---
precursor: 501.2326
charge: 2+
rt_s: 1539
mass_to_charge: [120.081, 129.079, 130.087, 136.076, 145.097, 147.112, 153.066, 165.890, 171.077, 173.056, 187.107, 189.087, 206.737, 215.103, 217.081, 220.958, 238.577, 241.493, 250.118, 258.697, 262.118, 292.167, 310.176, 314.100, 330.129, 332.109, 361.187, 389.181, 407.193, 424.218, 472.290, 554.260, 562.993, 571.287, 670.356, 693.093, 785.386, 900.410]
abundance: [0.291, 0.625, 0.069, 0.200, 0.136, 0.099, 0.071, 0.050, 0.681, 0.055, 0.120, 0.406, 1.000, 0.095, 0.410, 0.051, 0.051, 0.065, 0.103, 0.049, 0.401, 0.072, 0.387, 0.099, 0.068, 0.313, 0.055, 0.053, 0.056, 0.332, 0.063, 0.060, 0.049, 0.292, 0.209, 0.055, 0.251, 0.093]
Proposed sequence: TDDVFNYK (almost certain)
Mods: none
Chemical formula: C45H64N10O16
Theoretical neutral mass: 1000.4502 Da
Backbone bonds with an ion: 7 of 7
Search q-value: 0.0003
Precursor neutral mass: 1000.451 Da
Fragment assignments:
120.081: F immonium
130.087: y_1-NH3
136.076: Y immonium
147.112: y_1
187.107: internal DV-CO
189.087: a_2
215.103: internal DV
217.081: b_2
262.118: internal FN
292.167: y_2-H2O
310.176: y_2
314.100: b_3-H2O
330.129: internal DDV
332.109: b_3
361.187: internal VFN
407.193: y_3-NH3
424.218: y_3
554.260: y_4-NH3
571.287: y_4
670.356: y_5
785.386: y_6
900.410: y_7

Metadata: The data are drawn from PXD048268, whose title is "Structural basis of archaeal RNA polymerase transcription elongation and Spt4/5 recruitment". The biological source of the sample is Pyrococcus furiosus. His-tag pulldown on MagneHis beads from lysed cells, acetone precipitation, SDS-PAGE with 23 gel slices, in-gel trypsin digestion, C18 nanoLC, Q Exactive HF DDA Top30; Mascot-merged results per lane. Experimental condition: strain: HisOnly; material: His-tag affinity eluate from cell lysate; genotype: plasmid expressing 6xHis-tag only; treatment: pulldown bait: His-tag only (control); time: 12 hours growth; medium: half-strength SME with yeast extract, peptone, pyruvate; setting: 95 °C, anaerobic. Proteins were subjected to digestion with trypsin. The mass spectrometer used for acquisition was Q Exactive HF.